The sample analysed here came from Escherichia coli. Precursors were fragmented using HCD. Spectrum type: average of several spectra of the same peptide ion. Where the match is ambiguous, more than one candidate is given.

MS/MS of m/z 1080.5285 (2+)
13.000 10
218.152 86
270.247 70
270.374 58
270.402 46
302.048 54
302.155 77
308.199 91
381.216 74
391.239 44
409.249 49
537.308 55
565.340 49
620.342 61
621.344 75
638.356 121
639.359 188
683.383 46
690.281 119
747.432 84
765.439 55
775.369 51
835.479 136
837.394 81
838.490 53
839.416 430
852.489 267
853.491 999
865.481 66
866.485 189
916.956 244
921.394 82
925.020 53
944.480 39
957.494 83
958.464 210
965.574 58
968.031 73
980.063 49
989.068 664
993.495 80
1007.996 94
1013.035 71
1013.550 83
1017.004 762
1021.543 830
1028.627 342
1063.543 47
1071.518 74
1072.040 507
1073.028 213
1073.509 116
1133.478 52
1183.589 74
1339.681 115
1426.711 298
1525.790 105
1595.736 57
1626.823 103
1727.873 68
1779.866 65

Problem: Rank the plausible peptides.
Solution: LGMMTTVSGVEMSRDLAYAK
Match confidence: near certain, 99%

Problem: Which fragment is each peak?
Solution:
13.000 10 ?
218.152 86 y2
270.247 70 ?
270.374 58 ?
270.402 46 ?
302.048 54 ?
302.155 77 b3
308.199 91 ?
381.216 74 y3
391.239 44 ?
409.249 49 ?
537.308 55 ?
565.340 49 y5
620.342 61 ?
621.344 75 ?
638.356 121 ?
639.359 188 ?
683.383 46 ?
690.281 119 ?
747.432 84 ?
765.439 55 ?
775.369 51 ?
835.479 136 ?
837.394 81 ?
838.490 53 ?
839.416 430 ?
852.489 267 ?
853.491 999 ?
865.481 66 ?
866.485 189 ?
916.956 244 ?
921.394 82 ?
925.020 53 ?
944.480 39 ?
957.494 83 ?
958.464 210 ?
965.574 58 ?
968.031 73 ?
980.063 49 ?
989.068 664 ?
993.495 80 ?
1007.996 94 ?
1013.035 71 ?
1013.550 83 ?
1017.004 762 ?
1021.543 830 ?
1028.627 342 ?
1063.543 47 ?
1071.518 74 ?
1072.040 507 ?
1073.028 213 ?
1073.509 116 ?
1133.478 52 ?
1183.589 74 y10
1339.681 115 y12
1426.711 298 y13
1525.790 105 y14
1595.736 57 b15
1626.823 103 y15
1727.873 68 y16
1779.866 65 b17

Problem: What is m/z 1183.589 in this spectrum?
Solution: The annotation at m/z 1183.589 is y10, which stands for the last 10 residues (EMSRDLAYAK), charge 1+.